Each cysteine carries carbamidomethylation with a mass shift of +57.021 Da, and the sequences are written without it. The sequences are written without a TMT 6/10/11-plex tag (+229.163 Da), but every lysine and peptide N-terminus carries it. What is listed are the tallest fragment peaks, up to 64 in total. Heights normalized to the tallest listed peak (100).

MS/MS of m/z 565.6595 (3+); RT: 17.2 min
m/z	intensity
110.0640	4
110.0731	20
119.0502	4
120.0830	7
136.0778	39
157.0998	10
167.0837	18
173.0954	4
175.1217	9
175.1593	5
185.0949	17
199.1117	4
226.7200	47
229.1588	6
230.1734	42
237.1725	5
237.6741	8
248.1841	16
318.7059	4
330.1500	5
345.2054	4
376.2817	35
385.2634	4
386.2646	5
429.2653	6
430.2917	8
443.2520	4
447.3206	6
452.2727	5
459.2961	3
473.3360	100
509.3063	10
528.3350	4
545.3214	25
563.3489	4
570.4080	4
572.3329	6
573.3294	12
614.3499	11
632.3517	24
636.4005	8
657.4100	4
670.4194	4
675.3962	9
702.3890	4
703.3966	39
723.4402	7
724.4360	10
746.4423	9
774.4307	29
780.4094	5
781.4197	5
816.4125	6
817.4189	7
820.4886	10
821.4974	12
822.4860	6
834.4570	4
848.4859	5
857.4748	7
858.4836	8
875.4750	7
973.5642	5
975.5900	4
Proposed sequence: SIDSAATPSYPK (high, 99%)
Modifications: only the fixed ones | Elemental formula: C70[13C]8H125N15[15N]2O24 | Monoisotopic mass: 1693.9292 Da | Bonds covered: 10 of 11 | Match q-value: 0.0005 | Neutral mass: 1693.957 Da
Assigned peaks: 473.3360 is y2; 230.1734 is cleaved tag; 136.0778 is Y immonium; 703.3966 is b5; 376.2817 is y1; 774.4307 is b6; 545.3214 is b3; 632.3517 is b4; 167.0837 is int(PS-18); 185.0949 is int(PS); 614.3499 is b4-18; 820.4886 is y5; 157.0998 is int(PS-28); 675.3962 is a5; 746.4423 is a6; 636.4005 is y3; 430.2917 is b2; 858.4836 is b7-18 13C; 723.4402 is y4; 857.4748 is b7-18; 875.4750 is b7; 237.1725 is y2(2+); 452.2727 is y6-18(2+); 173.0954 is int(AT); 199.1117 is int(TP); 318.7059 is y3(2+)

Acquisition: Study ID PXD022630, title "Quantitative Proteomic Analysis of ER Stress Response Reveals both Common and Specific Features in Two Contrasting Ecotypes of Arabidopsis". Origin (species): Arabidopsis thaliana. Recorded for this sample: material: whole seedlings. The peptides come from proteins digested with trypsin. Fragmentation was carried out by HCD, with Q Exactive as the instrument.